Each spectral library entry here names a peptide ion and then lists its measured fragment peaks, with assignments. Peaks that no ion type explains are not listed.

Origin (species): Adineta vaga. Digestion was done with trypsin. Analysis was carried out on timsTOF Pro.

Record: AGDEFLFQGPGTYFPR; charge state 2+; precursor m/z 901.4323
244.092,47 b3
272.172,94 y2
373.136,148 b4
390.203,33 EFL internal
392.147,56 DEF internal
419.239,196 y3
492.209,209 a5
502.195,99 b5-H2O
520.204,326 b5
582.303,191 y4
605.293,214 a6
615.276,134 b6-H2O
633.289,564 b6
683.353,86 y5
740.373,32 y6
752.363,113 a7
762.347,68 b7-H2O
780.357,302 b7
837.425,482 y7
880.420,70 a8
892.429,76 p-H2O(2+)
894.446,999 y8
908.417,242 b8
947.418,52 b9-H2O
965.438,87 b9
1005.477,53 y9-NH3
1022.505,512 y9
1169.572,481 y10
1220.557,33 b12
1282.659,130 y11
Conf.: 0.99

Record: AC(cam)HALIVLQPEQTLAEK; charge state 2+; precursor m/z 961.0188
369.132,121 b3
440.173,479 b4
472.243,61 EQTL internal
553.254,758 b5
561.325,85 y5
666.341,955 b6
765.409,520 b7
845.481,137 y15(2+)
878.495,318 b8
915.481,999 y8
952.499,121 p-NH3(2+)
1006.550,336 b9
1025.526,58 y9-H2O
1043.548,155 y9
1156.612,208 y10
1255.685,248 y11
1368.769,78 y12
Conf.: 0.99